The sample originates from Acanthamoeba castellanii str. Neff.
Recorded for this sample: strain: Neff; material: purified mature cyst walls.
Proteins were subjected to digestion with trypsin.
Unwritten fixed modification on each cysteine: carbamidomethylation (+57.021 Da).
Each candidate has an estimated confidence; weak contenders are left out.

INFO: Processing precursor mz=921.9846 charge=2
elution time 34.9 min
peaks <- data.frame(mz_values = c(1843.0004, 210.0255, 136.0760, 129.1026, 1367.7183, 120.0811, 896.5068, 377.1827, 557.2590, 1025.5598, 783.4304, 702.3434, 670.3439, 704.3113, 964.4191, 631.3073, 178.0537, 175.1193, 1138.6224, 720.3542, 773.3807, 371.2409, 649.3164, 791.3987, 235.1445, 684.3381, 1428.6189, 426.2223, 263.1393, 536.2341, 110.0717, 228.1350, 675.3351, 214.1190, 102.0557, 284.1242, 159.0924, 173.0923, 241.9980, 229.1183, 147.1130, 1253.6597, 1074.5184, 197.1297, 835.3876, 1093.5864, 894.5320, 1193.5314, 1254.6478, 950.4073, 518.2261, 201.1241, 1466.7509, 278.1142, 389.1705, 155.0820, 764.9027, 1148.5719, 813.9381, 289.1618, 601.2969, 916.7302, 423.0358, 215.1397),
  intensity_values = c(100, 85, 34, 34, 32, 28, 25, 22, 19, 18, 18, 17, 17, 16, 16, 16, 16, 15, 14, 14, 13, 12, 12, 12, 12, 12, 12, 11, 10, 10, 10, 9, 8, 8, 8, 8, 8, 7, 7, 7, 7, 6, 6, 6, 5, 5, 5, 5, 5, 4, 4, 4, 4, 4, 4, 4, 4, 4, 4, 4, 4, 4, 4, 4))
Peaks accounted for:
ion	m/z
immonium E	102.0557
immonium H	110.0717
immonium Y	136.0760
y1	175.1193
a2	235.1445
b2	263.1393
y2	289.1618
b3	377.1827
y3	426.2223
y4	557.2590
y5	670.3439
y6	783.4304
y7	896.5068
y8	1025.5598
y9	1138.6224
y10	1253.6597
y11	1367.7183
y12	1466.7509
Plausible peptides: {"VYNVNDLELLLMHNR": "high, 99%"}
Calculated monoisotopic mass: 1841.9458 Da
Explained intensity: 32%
Bond coverage: 13 of 14
Source protein: Ribosomal protein L32, putative (ACA1_334790, L8GXK0)
Precursor neutral mass: 1841.955 Da
Residues the ladder does not order: V1-Y2